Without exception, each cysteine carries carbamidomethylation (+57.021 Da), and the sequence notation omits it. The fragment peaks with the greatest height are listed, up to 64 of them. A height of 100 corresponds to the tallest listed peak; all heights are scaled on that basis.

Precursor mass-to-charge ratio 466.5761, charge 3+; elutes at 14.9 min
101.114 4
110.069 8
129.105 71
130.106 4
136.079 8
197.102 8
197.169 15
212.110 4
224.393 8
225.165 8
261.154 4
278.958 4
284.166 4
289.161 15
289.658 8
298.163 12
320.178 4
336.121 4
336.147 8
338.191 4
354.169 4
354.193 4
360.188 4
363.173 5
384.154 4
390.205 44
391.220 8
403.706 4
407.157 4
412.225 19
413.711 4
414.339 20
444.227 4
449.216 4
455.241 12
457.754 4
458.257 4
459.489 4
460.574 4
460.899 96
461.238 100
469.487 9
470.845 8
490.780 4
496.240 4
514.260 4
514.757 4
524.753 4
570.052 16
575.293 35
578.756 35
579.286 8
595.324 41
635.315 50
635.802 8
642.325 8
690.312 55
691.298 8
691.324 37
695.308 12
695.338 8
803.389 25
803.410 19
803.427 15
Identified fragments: 461.238 (y5); 460.899 (precursor-NH3+++); 690.312 (y7); 635.315 (y12++); 390.205 (y4); 595.324 (b5); 691.324 (y7 M+1); 575.293 (y6); 578.756 (y11++); 412.225 (b7++); 803.410 (y8); 289.161 (y3); 298.163 (b5++); 110.069 (imm(H)); 225.165 (b2-NH3); 289.658 (b5-NH3++); 354.193 (b3-NH3); 403.706 (b7-NH3++); 444.227 (y5-NH3); 458.257 (b4); 460.574 (precursor-H2O+++); 496.240 (b9-NH3++); 514.260 (y10++); 514.757 (y10++ M+1)
Peptide call: KIESHIDNATGGR
Chance of being right: 99%
Elemental formula: C57H96N20O21
Mass error: +0.4 ppm
Matched intensity: 63%
Bonds covered: 10 of 12
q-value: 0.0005
Measured neutral mass: 1396.706 Da
Residues whose order the peaks leave open: G11-R13

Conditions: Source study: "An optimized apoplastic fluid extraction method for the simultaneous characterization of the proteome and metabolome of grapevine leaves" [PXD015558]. The sample was prepared from Vitis vinifera. Experimental condition: material: leaf apoplastic fluid; extract: apoplastic proteins, methanol/ammonium acetate precipitated, in-gel trypsin digest. Protein cleavage by trypsin. Spectra from TripleTOF 6600.